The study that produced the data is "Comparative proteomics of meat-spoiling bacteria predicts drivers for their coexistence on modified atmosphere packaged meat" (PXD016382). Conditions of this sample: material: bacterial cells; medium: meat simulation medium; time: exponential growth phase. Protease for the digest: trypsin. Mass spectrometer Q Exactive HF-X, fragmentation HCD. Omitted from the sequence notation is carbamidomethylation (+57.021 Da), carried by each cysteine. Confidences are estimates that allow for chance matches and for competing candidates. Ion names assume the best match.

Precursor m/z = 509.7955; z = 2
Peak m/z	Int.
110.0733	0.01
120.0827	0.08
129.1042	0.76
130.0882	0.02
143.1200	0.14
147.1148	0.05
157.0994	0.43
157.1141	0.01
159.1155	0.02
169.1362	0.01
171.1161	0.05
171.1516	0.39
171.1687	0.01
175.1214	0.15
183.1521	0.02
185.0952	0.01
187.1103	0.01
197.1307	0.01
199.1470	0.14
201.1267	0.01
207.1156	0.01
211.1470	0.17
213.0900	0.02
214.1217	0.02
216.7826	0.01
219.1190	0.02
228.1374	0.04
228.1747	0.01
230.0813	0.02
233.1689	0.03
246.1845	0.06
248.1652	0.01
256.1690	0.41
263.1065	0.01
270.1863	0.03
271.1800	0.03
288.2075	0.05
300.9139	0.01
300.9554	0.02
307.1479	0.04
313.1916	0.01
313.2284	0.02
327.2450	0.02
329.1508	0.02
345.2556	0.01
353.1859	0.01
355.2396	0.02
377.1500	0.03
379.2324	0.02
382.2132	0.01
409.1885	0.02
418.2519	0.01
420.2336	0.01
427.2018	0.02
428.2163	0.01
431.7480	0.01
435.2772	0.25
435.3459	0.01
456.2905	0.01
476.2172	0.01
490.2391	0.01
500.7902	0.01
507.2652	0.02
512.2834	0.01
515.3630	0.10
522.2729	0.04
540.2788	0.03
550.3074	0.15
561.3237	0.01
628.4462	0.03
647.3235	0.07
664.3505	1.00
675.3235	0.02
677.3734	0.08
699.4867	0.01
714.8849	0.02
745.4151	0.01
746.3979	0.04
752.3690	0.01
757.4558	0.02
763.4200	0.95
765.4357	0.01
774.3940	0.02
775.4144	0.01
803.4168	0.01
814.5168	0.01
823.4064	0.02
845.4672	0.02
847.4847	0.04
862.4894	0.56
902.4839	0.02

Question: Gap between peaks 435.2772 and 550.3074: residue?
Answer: A gap of 115.0302 fits aspartate (D), residue mass 115.0269.

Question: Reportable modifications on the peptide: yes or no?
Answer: No, none to report.

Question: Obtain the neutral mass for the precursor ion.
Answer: 1017.576 Da [(m/z − 1.00728) × 2].

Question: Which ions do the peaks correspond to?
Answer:
664.3505  y5
763.4200  y6
129.1042  a2
862.4894  y7
157.0994  b2
256.1690  b3
171.1516  internal VV-CO
435.2772  y3
550.3074  y4
175.1214  y1
199.1470  internal VV
120.0827  immonium F
647.3235  y5-NH3
288.2075  y2
746.3979  y6-NH3
377.1500  internal NDF
271.1800  y2-NH3
329.1508  internal VND
214.1217  internal VN
355.2396  b4
230.0813  internal ND
845.4672  y7-NH3
327.2450  a4
418.2519  y3-NH3
500.7902  parent-H2O²⁺
263.1065  internal DF
228.1747  a3
490.2391  internal NDFL
382.2132  y6²⁺
428.2163  internal VVND
313.1916  internal VVN
431.7480  y7²⁺
476.2172  internal VNDF
745.4151  y6-H2O

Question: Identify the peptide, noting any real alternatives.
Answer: GVVVNDFLR
Assignment confidence: confident

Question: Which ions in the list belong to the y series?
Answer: y1, y2, y3, y4, y5, y6 and y7.

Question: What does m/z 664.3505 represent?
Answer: Peak m/z 664.3505 -> y5: the last 5 residues (NDFLR), charge 1+.